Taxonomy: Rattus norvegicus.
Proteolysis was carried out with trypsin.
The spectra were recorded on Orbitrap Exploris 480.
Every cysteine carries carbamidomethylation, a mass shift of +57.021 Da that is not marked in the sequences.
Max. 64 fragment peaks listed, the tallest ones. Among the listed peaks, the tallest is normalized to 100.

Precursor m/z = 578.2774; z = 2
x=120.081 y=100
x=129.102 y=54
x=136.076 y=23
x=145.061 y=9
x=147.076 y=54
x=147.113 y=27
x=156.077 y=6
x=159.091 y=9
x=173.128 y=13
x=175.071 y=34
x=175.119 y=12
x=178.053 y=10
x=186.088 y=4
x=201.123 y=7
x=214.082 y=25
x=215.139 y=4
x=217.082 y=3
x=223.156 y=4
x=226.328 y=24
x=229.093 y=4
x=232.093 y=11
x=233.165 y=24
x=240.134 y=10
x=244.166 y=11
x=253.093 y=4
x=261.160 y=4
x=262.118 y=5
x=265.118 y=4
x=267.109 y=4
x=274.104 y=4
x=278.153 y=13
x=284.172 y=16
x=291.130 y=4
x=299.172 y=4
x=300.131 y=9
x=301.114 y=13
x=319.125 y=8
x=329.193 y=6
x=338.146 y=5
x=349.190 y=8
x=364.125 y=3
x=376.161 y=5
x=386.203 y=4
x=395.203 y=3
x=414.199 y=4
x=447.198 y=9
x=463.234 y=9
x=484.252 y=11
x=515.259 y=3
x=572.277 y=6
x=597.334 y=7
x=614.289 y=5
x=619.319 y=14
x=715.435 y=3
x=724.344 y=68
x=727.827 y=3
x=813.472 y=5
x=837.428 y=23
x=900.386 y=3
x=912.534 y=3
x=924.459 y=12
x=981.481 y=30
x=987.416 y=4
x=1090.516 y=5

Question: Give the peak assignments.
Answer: 120.081 imm. F; 129.102 y1-H2O; 145.061 int. SG; 147.076 a2; 147.113 y1; 173.128 int. SL-CO; 175.071 b2; 186.088 int. NA; 201.123 int. SL; 214.082 b3-H2O; 229.093 int. NN; 232.093 b3; 262.118 int. FN; 278.153 y2; 291.130 a4; 300.131 int. NNA; 301.114 b4-H2O; 319.125 b4; 349.190 y3; 376.161 int. FNN; 414.199 b5-H2O; 447.198 int. FNNA; 463.234 y4; 724.344 y6; 837.428 y7; 924.459 y8; 981.481 y9

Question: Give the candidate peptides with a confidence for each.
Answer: SSGSLFNNAMK (confidence 99%)
Probable co-eluting peptide: FLQDHGSDSFLAEHK, 3+, precursor 577.61. Ions: 261.160 b2; 284.172 y2; 484.252 y4; 597.334 y5; 900.386 b8; 987.416 b9; 1090.516 y10